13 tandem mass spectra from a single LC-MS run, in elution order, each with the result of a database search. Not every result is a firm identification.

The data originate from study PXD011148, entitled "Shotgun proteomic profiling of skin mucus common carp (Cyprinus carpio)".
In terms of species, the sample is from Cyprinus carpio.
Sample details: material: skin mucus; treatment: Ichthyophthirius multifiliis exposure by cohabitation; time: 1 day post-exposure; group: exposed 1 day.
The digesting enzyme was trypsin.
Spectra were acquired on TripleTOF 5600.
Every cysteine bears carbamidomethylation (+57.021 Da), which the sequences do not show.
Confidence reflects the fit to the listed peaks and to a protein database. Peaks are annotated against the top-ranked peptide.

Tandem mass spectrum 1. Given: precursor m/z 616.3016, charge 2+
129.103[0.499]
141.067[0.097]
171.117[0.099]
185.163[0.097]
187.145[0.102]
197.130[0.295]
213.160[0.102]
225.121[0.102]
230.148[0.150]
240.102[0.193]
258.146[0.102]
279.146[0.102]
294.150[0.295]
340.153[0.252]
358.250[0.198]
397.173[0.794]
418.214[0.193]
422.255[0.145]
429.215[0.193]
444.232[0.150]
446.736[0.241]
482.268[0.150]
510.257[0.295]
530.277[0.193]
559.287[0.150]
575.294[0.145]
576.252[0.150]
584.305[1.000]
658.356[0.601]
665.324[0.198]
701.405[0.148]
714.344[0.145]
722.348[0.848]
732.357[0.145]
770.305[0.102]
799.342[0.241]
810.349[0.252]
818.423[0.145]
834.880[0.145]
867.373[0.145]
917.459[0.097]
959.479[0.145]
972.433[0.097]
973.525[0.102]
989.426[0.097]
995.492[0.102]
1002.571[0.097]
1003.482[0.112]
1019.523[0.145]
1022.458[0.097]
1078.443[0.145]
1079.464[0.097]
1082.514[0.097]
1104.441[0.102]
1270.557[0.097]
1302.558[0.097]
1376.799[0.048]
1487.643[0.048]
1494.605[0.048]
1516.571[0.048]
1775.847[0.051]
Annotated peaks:
y2 294.15
y5 665.32
y6 722.35
y7²⁺ 418.21
y8²⁺ 446.74
b2 225.12
b3 340.15
b4 397.17
b5 510.26
b8 810.35
y1-H2O 129.10
y2-CH4SO 230.15
y6-CH4SO 658.36
y7-NH3 818.42
a2 197.13
prec-CH4SO²⁺ 584.31
Top hit: [-17.0265]-QLDGLGNEKM[+15.9949]K
Probability correct: 0.99
Not ruled out: nothing close
Precursor error: -2.3 ppm
Cleavages seen: 7 of 10
Residues whose order the peaks leave open: Q1-L2, N7-E8, M10-K11

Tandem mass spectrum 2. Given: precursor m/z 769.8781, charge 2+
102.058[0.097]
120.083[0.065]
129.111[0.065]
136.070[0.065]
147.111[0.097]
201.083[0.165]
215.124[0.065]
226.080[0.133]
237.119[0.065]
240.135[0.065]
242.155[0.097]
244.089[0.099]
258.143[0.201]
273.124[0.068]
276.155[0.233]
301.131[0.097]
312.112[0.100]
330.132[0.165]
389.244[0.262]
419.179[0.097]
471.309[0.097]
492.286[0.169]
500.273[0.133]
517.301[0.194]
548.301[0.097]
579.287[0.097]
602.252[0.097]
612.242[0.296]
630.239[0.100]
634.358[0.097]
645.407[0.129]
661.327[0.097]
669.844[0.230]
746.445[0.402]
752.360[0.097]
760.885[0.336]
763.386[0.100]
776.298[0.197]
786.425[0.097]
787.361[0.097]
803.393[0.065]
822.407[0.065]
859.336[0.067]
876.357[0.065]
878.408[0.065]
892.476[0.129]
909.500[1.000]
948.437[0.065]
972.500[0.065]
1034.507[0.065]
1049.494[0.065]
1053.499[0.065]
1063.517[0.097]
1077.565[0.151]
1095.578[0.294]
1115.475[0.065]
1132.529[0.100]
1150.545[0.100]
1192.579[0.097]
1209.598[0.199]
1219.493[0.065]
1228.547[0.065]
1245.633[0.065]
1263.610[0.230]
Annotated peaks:
y1 147.11
y2 276.16
y3 389.24
y4 517.30
y5 645.41
y6 746.45
y7 909.50
y8 1095.58
y8²⁺ 548.30
y10²⁺ 669.84
b2 201.08
b3 330.13
b5 630.24
b9 1150.55
b10 1263.61
y2-H2O 258.14
y4-NH3 500.27
y7-NH3 892.48
y8-H2O 1077.57
y9-NH3 1192.58
y10-NH3²⁺ 661.33
b5-H2O 612.24
b6-NH3 776.30
b7-H2O 876.36
b9-H2O 1132.53
prec-H2O²⁺ 760.89
internal-NW 301.13
Top hit: EAENWYTKQLEK
Probability correct: 0.99
Not ruled out: nothing close
Precursor error: +0.2 ppm
Cleavages seen: 10 of 11
Residues whose order the peaks leave open: E1-A2

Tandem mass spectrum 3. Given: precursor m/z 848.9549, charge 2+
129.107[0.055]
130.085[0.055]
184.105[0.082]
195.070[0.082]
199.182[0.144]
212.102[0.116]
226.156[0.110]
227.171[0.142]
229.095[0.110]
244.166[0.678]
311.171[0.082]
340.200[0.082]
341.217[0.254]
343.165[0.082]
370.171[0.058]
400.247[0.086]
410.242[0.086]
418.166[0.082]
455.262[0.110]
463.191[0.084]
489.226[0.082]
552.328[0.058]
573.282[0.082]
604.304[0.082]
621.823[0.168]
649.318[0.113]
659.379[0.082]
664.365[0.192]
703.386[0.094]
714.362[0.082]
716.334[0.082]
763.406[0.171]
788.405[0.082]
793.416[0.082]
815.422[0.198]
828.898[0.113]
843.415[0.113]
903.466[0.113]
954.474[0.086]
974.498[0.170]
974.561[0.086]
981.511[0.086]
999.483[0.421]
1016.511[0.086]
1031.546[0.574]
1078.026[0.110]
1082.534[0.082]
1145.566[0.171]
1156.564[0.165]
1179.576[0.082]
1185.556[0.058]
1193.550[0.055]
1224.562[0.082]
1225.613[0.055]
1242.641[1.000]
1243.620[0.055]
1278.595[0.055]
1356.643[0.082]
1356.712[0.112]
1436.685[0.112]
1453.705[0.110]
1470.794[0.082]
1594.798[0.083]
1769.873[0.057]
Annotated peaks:
y2 244.17
y6 664.37
y10 1031.55
y12 1242.64
y12²⁺ 621.82
b2 227.17
b3 341.22
b4 455.26
y1-NH3 130.09
y2-H2O 226.16
y12-NH3 1225.61
y14-NH3 1453.71
b6-NH3 649.32
b10-NH3 1016.51
b11-NH3 1179.58
a2 199.18
internal-NP-CO 184.11
internal-NP 212.10
internal-PNV 311.17
Top hit: IINNPNGPNVYTGVPK
Probability correct: 0.90
Not ruled out: nothing close
Precursor error: +0.5 ppm
Cleavages seen: 6 of 15
Residues whose order the peaks leave open: P5-N6, G7-V10, Y11-V14, P15-K16

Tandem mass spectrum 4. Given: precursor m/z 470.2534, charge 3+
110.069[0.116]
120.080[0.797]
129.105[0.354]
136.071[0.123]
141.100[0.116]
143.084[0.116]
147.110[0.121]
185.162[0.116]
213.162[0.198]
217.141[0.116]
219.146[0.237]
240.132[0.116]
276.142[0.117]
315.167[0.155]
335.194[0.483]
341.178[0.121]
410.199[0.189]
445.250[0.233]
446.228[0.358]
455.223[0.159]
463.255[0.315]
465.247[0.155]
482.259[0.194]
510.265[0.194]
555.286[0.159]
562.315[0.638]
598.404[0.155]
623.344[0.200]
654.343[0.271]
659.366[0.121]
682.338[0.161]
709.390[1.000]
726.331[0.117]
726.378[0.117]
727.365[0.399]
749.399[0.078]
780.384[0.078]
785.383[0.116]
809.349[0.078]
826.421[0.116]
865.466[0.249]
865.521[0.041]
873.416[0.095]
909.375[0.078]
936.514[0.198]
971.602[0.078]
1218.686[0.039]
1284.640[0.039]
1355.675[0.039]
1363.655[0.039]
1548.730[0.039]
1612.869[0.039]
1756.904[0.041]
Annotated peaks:
y1 147.11
y3 335.19
y4 463.26
y5 562.32
y6 709.39
y8 865.47
y9 936.51
y4-NH3 446.23
b5-H2O 455.22
b8-H2O 682.34
internal-NSI 315.17
imm. F 120.08
Top hit: GTNSIAGVFVQSTK
Probability correct: 0.99
Not ruled out: nothing close
Precursor error: +1.8 ppm
Cleavages seen: 7 of 13
Residues whose order the peaks leave open: G1-I5, G7-V8, S12-T13

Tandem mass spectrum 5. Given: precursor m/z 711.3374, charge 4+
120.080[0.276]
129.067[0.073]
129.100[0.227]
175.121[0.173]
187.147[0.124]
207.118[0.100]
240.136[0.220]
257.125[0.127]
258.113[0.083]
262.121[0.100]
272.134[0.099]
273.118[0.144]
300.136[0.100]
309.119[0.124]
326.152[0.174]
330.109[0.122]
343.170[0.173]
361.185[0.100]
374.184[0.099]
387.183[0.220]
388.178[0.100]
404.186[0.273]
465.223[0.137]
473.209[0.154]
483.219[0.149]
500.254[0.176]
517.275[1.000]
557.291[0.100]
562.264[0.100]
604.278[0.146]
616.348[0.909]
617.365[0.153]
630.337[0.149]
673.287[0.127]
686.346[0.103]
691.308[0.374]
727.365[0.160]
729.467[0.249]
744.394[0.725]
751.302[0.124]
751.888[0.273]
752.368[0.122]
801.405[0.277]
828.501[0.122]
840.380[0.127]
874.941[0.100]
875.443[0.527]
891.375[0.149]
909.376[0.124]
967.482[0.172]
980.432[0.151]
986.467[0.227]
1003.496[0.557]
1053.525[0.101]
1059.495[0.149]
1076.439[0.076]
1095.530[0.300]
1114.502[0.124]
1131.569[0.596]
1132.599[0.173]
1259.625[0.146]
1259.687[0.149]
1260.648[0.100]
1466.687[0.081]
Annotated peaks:
y1 175.12
y3 404.19
y4 517.28
y5 616.35
y6 744.39
y7 875.44
y8 1003.50
y9 1131.57
y10²⁺ 630.34
y13²⁺ 801.41
y14²⁺ 874.94
y16²⁺ 967.48
b2 129.07
b4 257.13
b7 562.26
b8 691.31
b10 909.38
b11 980.43
y2-H2O 272.13
y2-NH3 273.12
y4-NH3 500.25
y6-NH3 727.37
y8-NH3 986.47
y11-NH3²⁺ 686.35
b5-H2O 326.15
b6-H2O 473.21
b8-H2O 673.29
b10-H2O 891.38
b12-H2O 1076.44
internal-NF 262.12
internal-NFV 361.19
imm. F 120.08
Top hit: AGAGSFAEAM[+15.9949]ANFVNEKQQMQVLNDR
Probability correct: 0.99
Not ruled out: nothing close
Precursor error: +1.1 ppm
Cleavages seen: 17 of 25
Residues whose order the peaks leave open: A1-G2, A3-G4, S5-A7, A9-M10, V14-E16, N24-D25

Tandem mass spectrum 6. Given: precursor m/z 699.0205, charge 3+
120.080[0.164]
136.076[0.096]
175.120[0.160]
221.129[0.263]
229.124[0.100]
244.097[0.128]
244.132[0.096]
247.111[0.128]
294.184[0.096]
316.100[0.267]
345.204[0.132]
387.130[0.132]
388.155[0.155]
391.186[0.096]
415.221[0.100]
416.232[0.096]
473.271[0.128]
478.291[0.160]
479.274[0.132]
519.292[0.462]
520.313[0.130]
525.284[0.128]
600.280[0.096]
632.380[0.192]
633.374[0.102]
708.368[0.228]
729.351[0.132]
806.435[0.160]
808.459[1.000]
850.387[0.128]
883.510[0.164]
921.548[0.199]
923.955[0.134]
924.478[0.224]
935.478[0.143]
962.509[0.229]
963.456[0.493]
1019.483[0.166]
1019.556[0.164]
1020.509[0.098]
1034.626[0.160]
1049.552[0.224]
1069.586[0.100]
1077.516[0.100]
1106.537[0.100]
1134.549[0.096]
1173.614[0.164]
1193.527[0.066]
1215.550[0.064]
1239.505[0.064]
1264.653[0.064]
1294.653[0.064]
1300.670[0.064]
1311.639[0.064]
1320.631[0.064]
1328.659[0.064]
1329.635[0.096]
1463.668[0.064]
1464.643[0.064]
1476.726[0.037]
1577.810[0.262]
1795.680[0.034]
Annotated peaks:
y2 294.18
y5 519.29
y6 632.38
y9 962.51
y18²⁺ 923.96
b9 963.46
b14 1463.67
a2 221.13
imm. F 120.08
Top hit: TFDADRSGLIGSNELPGAFK
Probability correct: 0.90
Not ruled out: nothing close
Precursor error: +0.7 ppm
Cleavages seen: 6 of 19
Residues whose order the peaks leave open: T1-F2, D3-L9, I10-G11, S12-E14, P16-A18, F19-K20

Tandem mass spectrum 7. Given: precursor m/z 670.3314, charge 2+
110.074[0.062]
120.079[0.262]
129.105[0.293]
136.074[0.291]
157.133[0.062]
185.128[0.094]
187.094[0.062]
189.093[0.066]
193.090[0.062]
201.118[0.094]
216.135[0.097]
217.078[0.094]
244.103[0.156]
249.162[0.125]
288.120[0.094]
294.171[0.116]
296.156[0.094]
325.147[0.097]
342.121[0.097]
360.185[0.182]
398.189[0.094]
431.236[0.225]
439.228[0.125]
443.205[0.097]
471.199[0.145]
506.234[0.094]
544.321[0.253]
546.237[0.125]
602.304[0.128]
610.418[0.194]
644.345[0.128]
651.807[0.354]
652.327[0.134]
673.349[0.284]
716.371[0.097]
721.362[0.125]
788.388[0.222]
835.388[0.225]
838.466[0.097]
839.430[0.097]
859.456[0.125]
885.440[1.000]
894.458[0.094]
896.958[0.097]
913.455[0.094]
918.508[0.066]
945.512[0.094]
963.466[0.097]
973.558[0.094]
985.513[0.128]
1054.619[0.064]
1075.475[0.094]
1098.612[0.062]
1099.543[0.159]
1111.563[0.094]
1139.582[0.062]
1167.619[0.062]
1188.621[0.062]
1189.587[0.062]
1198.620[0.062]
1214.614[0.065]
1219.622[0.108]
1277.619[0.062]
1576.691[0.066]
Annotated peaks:
y4 506.23
y7 835.39
y9 1111.56
b8 963.47
imm. Y 136.07
Top hit: DLYLETVEAMR
Probability correct: 0.90
Not ruled out: nothing close
Precursor error: -0.5 ppm
Cleavages seen: 4 of 10
Residues whose order the peaks leave open: D1-L2, Y3-L4, E5-V7, A9-R11

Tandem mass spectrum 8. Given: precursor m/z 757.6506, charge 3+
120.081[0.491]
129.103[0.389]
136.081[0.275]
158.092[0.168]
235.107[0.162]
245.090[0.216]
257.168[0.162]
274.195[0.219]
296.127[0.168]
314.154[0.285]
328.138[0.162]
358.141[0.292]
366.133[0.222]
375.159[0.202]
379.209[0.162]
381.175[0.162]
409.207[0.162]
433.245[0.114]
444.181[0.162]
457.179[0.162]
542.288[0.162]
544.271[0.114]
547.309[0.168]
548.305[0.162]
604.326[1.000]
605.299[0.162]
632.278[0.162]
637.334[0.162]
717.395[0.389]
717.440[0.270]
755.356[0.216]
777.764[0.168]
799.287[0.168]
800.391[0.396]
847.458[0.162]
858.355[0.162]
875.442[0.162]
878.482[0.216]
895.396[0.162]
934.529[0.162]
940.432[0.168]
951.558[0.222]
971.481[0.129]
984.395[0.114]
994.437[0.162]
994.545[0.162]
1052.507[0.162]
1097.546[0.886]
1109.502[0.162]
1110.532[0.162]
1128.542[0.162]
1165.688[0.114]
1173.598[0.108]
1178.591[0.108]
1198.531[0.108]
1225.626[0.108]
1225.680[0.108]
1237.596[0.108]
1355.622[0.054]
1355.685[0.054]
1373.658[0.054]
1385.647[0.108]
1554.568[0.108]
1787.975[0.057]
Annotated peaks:
y4 547.31
y5 604.33
y6 717.40
b3 366.13
y1-NH3 158.09
imm. F 120.08
Top hit: YSDESGNM[+15.9949]DFDNYIGCLVR
Probability correct: 0.60
Not ruled out: nothing close

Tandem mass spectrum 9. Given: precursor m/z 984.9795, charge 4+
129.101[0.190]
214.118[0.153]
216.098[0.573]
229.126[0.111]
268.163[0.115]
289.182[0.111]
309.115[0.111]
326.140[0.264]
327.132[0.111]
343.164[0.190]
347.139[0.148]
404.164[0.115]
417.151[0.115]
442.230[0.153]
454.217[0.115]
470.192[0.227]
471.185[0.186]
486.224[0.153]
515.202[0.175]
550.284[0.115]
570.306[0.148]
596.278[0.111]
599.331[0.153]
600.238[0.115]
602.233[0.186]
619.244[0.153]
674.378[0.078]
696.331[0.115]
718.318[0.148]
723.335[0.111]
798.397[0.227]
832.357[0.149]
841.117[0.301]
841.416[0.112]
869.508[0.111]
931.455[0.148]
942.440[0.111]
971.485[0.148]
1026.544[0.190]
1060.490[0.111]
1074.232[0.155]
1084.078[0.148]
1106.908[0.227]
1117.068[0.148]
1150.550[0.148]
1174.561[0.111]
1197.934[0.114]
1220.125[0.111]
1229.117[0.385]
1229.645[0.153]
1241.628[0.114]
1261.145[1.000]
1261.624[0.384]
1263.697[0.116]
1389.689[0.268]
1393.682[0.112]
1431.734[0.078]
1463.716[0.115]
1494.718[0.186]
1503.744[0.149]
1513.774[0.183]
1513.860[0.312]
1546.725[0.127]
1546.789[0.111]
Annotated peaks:
y3 289.18
y18²⁺ 1026.54
y19²⁺ 1084.08
y22²⁺ 1261.15
y25²⁺ 1389.69
y27²⁺ 1503.74
y30³⁺ 1106.91
b2 216.10
b3 347.14
b6 619.24
b7 718.32
b8 832.36
b10 1060.49
y1-H2O 129.10
y14-CH4SO 1546.79
y27-H2O²⁺ 1494.72
b4-NH3 417.15
b6-NH3 602.23
b27-NH3²⁺ 1463.72
internal-NVE 343.16
internal-QMSG 404.16
internal-VNVE 442.23
internal-PQED 470.19
internal-QEDL 486.22
Top hit: SQMSGQVNVEVDAAPQEDLSKIM[+15.9949]AEIREQYEGVAAK
Probability correct: 0.90
Not ruled out: nothing close
Precursor error: +0.2 ppm
Cleavages seen: 12 of 35
Residues whose order the peaks leave open: S1-Q2, S4-Q6, D12-A14, P15-E17, L19-V33, A34-K36

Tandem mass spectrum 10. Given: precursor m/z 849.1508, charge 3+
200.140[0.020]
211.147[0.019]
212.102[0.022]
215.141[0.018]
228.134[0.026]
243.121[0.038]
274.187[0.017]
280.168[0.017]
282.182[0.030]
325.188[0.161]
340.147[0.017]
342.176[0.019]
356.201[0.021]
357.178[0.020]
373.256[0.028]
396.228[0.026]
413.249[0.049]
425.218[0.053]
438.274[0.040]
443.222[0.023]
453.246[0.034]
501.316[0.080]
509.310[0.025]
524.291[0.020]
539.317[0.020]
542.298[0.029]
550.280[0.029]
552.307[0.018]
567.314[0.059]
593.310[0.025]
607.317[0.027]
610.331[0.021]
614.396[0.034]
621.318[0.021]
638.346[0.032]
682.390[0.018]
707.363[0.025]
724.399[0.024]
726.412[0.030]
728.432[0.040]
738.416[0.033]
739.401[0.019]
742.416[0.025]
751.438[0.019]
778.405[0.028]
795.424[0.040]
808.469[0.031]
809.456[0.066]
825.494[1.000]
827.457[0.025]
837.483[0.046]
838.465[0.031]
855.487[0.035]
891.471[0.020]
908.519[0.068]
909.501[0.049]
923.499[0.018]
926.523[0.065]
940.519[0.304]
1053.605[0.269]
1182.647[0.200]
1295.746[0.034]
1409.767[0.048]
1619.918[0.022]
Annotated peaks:
y11 1182.65
b13²⁺ 682.39
b17²⁺ 908.52
y2-H2O 200.14
b3-H2O 282.18
Top hit: VLSPPTPLTLKTDAHFPQTVLAAK
Probability correct: 0.60
Not ruled out: nothing close

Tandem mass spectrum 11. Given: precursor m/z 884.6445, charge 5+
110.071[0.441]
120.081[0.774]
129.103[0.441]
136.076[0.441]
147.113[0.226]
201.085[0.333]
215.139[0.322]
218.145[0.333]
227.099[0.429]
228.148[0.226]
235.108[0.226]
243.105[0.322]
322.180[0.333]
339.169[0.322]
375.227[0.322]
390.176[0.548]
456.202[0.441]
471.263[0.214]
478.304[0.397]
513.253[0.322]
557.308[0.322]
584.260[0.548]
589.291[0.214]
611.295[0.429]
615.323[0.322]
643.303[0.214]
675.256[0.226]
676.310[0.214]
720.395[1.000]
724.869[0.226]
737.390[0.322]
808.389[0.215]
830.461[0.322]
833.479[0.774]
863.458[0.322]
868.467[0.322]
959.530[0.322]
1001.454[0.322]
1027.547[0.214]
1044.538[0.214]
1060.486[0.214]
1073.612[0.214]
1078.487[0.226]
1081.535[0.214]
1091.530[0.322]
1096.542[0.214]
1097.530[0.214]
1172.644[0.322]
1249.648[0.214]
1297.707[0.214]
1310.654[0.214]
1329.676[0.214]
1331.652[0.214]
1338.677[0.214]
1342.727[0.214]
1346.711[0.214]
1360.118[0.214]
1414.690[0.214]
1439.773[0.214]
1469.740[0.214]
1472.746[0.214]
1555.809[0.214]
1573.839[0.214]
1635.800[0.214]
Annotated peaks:
y1 147.11
y2 218.15
y4 478.30
y6 720.40
y7 833.48
y12 1346.71
b5 589.29
b7 830.46
b10 1172.64
b12 1472.75
b13 1635.80
b23²⁺ 1360.12
y12-NH3 1329.68
y14-NH3 1555.81
b9-NH3 1027.55
internal-NQF 390.18
internal-PEIAAE 611.30
imm. H 110.07
imm. F 120.08
imm. Y 136.08
Top hit: VVDQFLKDVQHYYNSEAFSVDFSKPEIAAEEINQFIAK
Probability correct: 0.90
Not ruled out: nothing close
Precursor error: +2.6 ppm
Cleavages seen: 12 of 37
Residues whose order the peaks leave open: V1-F5, L6-K7, D8-Q10, H11-Y12, N14-S23, K24-E26, I27-E31, N33-Q34, F35-I36

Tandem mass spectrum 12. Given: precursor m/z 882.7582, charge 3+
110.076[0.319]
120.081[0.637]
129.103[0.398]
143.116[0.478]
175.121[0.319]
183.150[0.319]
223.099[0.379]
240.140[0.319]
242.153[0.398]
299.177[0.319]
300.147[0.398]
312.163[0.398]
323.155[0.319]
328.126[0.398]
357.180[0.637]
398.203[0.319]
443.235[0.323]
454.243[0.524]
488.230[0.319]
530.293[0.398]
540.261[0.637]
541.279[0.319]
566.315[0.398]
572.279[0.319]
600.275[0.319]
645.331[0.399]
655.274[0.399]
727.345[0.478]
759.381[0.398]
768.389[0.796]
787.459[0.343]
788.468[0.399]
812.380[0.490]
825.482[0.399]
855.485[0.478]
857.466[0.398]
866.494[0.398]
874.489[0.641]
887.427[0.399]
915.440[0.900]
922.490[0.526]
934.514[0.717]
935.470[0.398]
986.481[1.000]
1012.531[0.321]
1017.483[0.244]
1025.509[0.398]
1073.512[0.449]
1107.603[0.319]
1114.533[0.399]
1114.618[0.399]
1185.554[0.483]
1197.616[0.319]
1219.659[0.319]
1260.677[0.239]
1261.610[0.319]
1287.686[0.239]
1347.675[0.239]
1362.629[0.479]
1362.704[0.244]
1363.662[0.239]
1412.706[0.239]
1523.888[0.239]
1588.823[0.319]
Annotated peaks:
y1 175.12
y4 540.26
y5 655.27
y7 915.44
y8 986.48
y10 1261.61
y11 1362.63
b5 530.29
b6 645.33
b11 1114.53
b12 1185.55
y16-NH3²⁺ 887.43
imm. F 120.08
Top hit: IM[+15.9949]GIVDPNNSGAVTFQAFIDFMSR
Probability correct: 0.90
Not ruled out: nothing close
Precursor error: -3.4 ppm
Cleavages seen: 11 of 23
Residues whose order the peaks leave open: I1-V5, P7-G11, F15-Q16, F18-I19, F21-S23

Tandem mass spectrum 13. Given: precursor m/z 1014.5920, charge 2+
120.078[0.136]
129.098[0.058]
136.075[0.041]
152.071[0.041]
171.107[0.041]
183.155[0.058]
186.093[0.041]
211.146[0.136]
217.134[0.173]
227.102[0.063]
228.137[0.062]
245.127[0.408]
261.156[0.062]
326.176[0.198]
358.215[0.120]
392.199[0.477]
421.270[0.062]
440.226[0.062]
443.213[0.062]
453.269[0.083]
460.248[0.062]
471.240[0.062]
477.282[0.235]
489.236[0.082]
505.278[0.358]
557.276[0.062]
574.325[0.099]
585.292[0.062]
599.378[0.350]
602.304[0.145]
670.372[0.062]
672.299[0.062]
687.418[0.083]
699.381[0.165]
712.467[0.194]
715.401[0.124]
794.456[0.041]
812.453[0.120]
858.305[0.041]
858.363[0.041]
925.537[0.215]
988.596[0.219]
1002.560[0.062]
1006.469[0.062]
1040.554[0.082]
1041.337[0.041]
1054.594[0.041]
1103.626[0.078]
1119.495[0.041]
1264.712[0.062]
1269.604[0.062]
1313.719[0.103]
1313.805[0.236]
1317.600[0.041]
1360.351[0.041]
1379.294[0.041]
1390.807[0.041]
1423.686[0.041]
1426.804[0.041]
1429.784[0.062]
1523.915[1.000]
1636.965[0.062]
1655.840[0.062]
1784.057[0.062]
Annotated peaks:
y5 599.38
y6 712.47
y8 988.60
y9 1103.63
y13 1523.92
y14 1636.97
y15 1784.06
b2 245.13
b3 392.20
b4 505.28
b6 715.40
b7 812.45
b8 925.54
b12 1429.78
b7-H2O 794.46
a2 217.13
a4 477.28
a6 687.42
internal-PE 227.10
internal-FI 261.16
internal-ILPE 453.27
imm. F 120.08
imm. Y 136.08
Top hit: FPFIPLPLDYILPELLK
Probability correct: 0.90
Not ruled out: nothing close
Precursor error: -2.6 ppm
Cleavages seen: 9 of 16
Residues whose order the peaks leave open: F1-P2, P5-L6, Y10-I11, P13-K17